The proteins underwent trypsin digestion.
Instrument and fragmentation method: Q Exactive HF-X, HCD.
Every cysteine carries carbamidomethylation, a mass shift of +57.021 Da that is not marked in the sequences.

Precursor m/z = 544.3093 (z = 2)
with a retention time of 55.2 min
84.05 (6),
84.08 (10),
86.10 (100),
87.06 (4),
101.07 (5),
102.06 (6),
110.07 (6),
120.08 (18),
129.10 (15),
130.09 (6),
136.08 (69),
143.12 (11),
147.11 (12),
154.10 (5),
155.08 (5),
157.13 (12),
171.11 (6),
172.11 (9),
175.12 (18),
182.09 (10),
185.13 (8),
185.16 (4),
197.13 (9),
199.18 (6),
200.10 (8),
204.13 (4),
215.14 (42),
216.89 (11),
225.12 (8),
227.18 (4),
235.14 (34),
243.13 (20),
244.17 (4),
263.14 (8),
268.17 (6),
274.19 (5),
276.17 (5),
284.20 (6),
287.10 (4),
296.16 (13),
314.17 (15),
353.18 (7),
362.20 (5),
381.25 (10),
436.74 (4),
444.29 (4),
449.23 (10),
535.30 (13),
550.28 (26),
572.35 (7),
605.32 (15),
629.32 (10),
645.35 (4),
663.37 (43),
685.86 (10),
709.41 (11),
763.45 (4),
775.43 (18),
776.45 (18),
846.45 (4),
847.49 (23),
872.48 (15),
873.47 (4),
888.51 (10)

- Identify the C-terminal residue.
  Arginine (R)

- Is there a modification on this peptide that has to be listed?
  None to report.

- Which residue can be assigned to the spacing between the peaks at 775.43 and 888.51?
  The gap amounts to 113.08; the matching residue is leucine or isoleucine (L/I) at residue mass 113.08.

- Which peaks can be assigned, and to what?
  175.12 is y1 +R, 276.17 is y2 +T, 605.32 is y5 +SLE, 775.43 is y7 +GI, 888.51 is y8 +I, 200.10 is b2 +QA, 182.09 is b2-H2O, 296.16 is b3-NH3, 353.18 is b4-NH3, 101.07 is a1, 172.11 is a2, 535.30 is precursor-H2O++, 284.20 is internal IGI, 84.05 is Imm-E-H2O, 86.10 is Imm-L/I, 102.06 is Imm-E

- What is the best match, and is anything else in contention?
  QAIGISLETR - very high, 99%

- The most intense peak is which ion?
  m/z 86.10 is labelled Imm-L/I, which refers to the immonium ion of leucine or isoleucine.

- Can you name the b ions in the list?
  b2.

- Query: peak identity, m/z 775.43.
  Ion: y7. m/z: 775.43. Corresponds to the last 7 residues (GISLETR), charge 1+.